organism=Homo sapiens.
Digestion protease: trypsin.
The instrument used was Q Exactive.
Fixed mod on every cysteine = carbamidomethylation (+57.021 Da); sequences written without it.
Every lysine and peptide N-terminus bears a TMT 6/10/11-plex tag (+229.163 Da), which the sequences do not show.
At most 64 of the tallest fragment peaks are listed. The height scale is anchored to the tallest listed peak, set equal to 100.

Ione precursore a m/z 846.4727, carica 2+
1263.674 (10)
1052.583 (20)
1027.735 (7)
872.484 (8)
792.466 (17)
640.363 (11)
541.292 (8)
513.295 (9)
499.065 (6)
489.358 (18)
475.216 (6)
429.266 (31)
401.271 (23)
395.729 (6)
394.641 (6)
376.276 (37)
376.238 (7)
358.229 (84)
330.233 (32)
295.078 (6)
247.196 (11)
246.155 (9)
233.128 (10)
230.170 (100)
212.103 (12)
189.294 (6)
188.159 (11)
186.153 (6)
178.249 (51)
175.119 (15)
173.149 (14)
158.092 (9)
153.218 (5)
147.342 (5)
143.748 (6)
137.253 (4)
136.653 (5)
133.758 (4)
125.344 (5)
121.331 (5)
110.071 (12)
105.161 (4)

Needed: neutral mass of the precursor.
1690.931 Da, the result of (m/z minus 1.00728) times 2.

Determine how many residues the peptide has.
11 amino acid residues.

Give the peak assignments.
ion	m/z
y(1) +K	376.28
y(2) +I	489.36
y(5) +SSE	792.47
y(7) +PY	1052.58
y(9) +PN	1263.67
b(1) +Q	358.23
b(2) +A	429.27
b(4) +PN	640.36
a(1)	330.23
a(2)	401.27
int PN	212.10
intact tag	230.17

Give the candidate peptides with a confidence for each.
* QAPNPYSSEIK: 0.99

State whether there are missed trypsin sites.
Zero.

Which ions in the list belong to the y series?
y1, y2, y5, y7 and y9.

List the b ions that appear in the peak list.
b1, b2 and b4.

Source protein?
3'-5' exoribonuclease HELZ2 (HELZ2, Q9BYK8), residues 2536 to 2546.